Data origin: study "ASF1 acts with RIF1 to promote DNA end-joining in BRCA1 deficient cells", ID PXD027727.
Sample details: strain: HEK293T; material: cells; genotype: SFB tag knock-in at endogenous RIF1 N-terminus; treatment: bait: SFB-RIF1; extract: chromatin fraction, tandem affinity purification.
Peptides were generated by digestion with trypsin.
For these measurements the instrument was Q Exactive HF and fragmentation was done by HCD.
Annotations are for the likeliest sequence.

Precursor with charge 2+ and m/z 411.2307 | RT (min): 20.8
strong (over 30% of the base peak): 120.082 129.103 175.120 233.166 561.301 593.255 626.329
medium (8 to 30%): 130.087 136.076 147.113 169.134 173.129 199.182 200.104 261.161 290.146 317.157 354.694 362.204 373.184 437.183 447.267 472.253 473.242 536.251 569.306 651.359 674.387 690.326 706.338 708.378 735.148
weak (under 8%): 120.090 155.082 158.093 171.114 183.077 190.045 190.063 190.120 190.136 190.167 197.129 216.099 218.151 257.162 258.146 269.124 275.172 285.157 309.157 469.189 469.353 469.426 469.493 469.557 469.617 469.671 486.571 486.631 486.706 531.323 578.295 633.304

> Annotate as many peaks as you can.
147.11 (y(1) +K), 275.17 (y(2) +Q), 362.20 (y(3) +S), 561.30 (y(5) +AQ), 674.39 (y(6) +L), 261.16 (b(2) +FL), 129.10 (y(1)-H2O), 130.09 (y(1)-NH3), 257.16 (y(2)-H2O), 258.15 (y(2)-NH3), 472.25 (y(4)-H2O), 473.24 (y(4)-NH3), 233.17 (a(2)), 120.08 (imm F)

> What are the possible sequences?
FLAQSQK
Assignment confidence: 99%
Likely interfering peptide: MGPVM(ox)DR [z=2] - 175.12 (y(1)), 290.15 (y(2)), 437.18 (y(3)), 536.25 (y(4)), 633.30 (y(5)), 690.33 (y(6))